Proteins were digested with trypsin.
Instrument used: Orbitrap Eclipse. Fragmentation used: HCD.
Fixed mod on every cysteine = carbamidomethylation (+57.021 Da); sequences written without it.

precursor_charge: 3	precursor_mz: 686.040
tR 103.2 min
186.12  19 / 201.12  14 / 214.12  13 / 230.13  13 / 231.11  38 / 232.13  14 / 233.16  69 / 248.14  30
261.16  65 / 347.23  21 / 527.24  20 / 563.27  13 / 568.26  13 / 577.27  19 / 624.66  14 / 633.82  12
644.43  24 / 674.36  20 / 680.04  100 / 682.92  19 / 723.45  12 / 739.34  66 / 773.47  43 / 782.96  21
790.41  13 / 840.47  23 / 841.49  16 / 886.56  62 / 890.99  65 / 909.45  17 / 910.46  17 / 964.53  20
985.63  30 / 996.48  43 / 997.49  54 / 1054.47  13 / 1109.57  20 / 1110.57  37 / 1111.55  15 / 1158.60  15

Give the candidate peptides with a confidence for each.
QFTDAEHNKVLEALLSLK
Probability correct: 99%

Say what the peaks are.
{"y3": 347.23, "y6": 644.43, "y7": 773.47, "y8": 886.56, "y9": 985.63, "y12++": 682.92, "y14++": 782.96, "y15++": 840.47, "y16++": 890.99, "y17++": 964.53, "b9-NH3": 1054.47, "b9-H2O++": 527.24, "b10-NH3++": 577.27, "b11-NH3++": 633.82, "a2": 248.14, "prec-H2O+++": 680.04, "internal LS": 201.12}

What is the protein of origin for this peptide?
Fatty acid synthase (Fasn, G3GXD7), residues 2366 to 2383; number of other genes with the same peptide: 1.

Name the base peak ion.
At m/z 680.04: prec-H2O+++, corresponding to the whole peptide after loss of water.

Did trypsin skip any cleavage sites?
The enzyme failed to cut after K9, giving a count of 1.